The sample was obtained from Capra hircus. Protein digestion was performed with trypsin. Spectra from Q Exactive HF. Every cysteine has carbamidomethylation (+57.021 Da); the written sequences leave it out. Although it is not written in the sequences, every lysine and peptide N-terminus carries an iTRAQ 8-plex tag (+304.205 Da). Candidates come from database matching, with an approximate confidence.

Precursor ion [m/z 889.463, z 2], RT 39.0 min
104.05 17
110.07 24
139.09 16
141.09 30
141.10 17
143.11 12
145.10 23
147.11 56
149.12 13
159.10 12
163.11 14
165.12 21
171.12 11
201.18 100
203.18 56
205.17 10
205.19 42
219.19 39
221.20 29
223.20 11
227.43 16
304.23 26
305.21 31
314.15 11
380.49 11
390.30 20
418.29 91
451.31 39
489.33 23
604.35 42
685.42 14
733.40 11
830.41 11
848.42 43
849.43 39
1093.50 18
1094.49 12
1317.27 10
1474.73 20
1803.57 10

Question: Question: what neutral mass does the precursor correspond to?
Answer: Evaluating 2 × (m/z − 1.00728) gives 1776.911 Da.

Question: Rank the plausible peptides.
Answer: LADEDMNSFK
Certainty: very strong

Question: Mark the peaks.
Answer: {"451.31": "y1", "685.42": "y3", "418.29": "b1", "489.33": "b2", "604.35": "b3", "733.40": "b4", "848.42": "b5", "1093.50": "b7", "830.41": "b5-H2O", "390.30": "a1", "104.05": "Imm-M", "305.21": "whole tag"}